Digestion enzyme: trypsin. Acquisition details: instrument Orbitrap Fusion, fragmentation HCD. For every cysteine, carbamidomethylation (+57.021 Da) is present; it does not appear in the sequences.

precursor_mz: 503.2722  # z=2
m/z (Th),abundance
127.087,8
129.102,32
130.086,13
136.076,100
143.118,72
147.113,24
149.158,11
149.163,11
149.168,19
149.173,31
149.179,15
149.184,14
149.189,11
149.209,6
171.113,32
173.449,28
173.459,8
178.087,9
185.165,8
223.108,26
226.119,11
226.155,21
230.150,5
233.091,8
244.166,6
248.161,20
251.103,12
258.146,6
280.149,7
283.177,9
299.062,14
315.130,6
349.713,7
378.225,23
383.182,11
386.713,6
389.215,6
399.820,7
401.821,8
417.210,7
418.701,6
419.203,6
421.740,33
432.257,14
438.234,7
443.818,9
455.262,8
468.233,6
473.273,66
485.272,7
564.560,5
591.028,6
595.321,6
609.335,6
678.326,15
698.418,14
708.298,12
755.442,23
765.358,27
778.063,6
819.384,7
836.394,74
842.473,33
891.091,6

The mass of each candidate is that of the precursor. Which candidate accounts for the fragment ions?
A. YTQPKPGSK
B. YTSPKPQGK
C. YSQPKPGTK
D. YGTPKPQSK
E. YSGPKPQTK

The answer is E, YSGPKPQTK. Per candidate, the matched b and y ions number 3 for A, 3 for B, 7 for C, 3 for D and 10 for E.

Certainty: secure
Fragment ions: 129.102 is y1-H2O, 130.086 is y1-NH3, 136.076 is immonium Y, 147.113 is y1, 223.108 is a2, 230.150 is y2-H2O, 233.091 is b2-H2O, 248.161 is y2, 251.103 is b2, 283.177 is int(GPK), 349.713 is y6++, 378.225 is y7++, 421.740 is y8++, 455.262 is y4-H2O, 473.273 is y4, 698.418 is y6, 755.442 is y7, 842.473 is y8
Apparently also in the isolation window: AVASMDREK/2 at m/z 503.75, with 171.113 is b2, 432.257 is y3, 678.326 is y5, 765.358 is y6, 836.394 is y7